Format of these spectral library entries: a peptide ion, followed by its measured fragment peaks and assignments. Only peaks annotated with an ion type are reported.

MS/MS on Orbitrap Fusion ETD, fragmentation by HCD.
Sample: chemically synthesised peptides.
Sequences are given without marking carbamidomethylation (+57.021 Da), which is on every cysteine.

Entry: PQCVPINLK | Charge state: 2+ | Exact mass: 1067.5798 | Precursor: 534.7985
# peak_mz,Intensity %,Ion
129.102,15,y1-H2O
130.086,6,y1-NH3
147.113,16,y1
183.149,3,internal PI-CO
198.123,19,a2
211.144,2,internal PI
226.118,57,b2
232.111,3,internal CV-CO
260.106,3,internal CV
260.196,11,y2
289.096,3,internal QC
292.691,3,y5++
325.186,18,internal PIN
357.212,6,y3-NH3
358.152,5,a3
374.239,17,y3
386.149,29,b3
388.164,2,internal QCV
438.269,8,internal PINL
457.223,6,a4
468.191,3,b4-NH3
485.217,31,b4
487.324,3,y4
526.283,30,parent-NH3++
567.350,7,y5-NH3
582.268,4,b5
584.375,100,y5
683.444,22,y6
695.353,6,b6
791.390,4,b7-H2O
792.371,3,b7-NH3
809.398,13,b7
826.449,5,y7-NH3
843.474,76,y7
922.479,5,b8
954.506,13,y8-NH3
971.531,14,y8
END
Probability: 99%